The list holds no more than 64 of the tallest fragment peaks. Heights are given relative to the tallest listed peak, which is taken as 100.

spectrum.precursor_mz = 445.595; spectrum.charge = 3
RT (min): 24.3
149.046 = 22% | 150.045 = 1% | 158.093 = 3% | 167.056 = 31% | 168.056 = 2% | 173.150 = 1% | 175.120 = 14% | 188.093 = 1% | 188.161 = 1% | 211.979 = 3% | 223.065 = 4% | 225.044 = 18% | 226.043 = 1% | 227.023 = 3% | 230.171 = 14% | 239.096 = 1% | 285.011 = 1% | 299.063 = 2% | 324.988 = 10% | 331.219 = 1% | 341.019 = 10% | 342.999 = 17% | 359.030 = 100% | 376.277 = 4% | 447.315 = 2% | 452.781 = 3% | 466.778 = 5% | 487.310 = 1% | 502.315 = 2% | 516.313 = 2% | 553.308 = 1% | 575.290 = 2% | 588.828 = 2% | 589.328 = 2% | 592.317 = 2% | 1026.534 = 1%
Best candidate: [TMT6plex]-TDEK[TMT6plex]VER (high, 90%)
Elemental formula: C51[13C]8H101N13[15N]2O19
Calculated monoisotopic mass: 1333.7607 Da
Share of listed intensity explained: 14%
Bonds covered: 5 of 6
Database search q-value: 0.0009
From protein: Microsomal glutathione S-transferase 1 (Mgst1, Q91VS7)
Location: 65-71
Organism: Mus musculus
Matched peaks: 158.093 [y1-17], 175.120 [y1], 230.171 [intact tag], 331.219 [b1], 466.778 [b4^2+], 516.313 [b5^2+], 575.290 [b3]

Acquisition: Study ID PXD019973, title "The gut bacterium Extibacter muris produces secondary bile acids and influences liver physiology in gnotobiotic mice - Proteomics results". The biological material was derived from Mus musculus. Conditions of this sample: material: liver. Proteolysis: trypsin. MS/MS acquired on Q Exactive HF.